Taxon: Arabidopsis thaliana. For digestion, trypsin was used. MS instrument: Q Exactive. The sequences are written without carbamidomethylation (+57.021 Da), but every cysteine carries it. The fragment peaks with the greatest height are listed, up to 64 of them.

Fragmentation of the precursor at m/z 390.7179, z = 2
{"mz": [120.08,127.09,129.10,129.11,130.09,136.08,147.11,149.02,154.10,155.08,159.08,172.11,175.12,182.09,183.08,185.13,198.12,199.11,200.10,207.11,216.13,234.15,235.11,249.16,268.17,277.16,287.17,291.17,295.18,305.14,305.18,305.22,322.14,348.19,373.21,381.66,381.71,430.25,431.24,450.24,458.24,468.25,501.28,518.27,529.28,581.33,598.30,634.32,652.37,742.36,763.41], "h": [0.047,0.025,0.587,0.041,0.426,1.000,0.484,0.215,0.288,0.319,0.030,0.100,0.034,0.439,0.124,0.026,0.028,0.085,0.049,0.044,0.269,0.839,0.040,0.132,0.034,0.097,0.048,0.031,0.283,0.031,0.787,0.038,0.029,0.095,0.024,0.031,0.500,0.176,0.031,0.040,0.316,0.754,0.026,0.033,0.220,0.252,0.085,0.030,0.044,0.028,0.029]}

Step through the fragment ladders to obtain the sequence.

In neutral form, the 2+ precursor at m/z 390.7179 has a mass of 779.421 Da.

y series (read from the C-terminus; start 19.018, water plus a proton):
y1 147.11: +128.09 = K
y2 234.15: +87.04 = S
y3 305.18: +71.03 = A
y4 468.25: +163.07 = Y
y5 581.33: +113.08 = L/I
y6 652.37: +71.04 = A
Mass difference, last y ion to MH+: 128.06 = Q

Stepping through the b ions from the N-terminus, beginning from a proton (1.007):
b2 200.10: +199.09 = a gap (could be A + Q, in either order)
b ion 634.32: +434.22 = unidentified residues
Whole peptide (MH+, less water) minus the last b ion: 128.10 = K

The peptide comes out as QALYASK, calculated mass 779.418 Da. The ladders do not distinguish L from I.

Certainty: 99%
Assignments: 147.11: y1 +K, 234.15: y2 +S, 305.18: y3 +A, 468.25: y4 +Y, 581.33: y5 +L, 291.17: y5++, 652.37: y6 +A, 200.10: b2 +QA, 634.32: b6, 129.10: y1-H2O, 130.09: y1-NH3, 216.13: y2-H2O, 287.17: y3-H2O, 450.24: y4-H2O, 182.09: b2-H2O, 183.08: b2-NH3, 295.18: b3-H2O, 458.24: b4-H2O, 529.28: b5-H2O, 172.11: a2, 381.71: p-H2O++, 159.08: AS internal, 185.13: AL internal, 207.11: YA-CO internal, 235.11: YA internal, 249.16: LY-CO internal, 277.16: LY internal, 322.14: YAS internal, 348.19: ALY internal, 136.08: imm. Y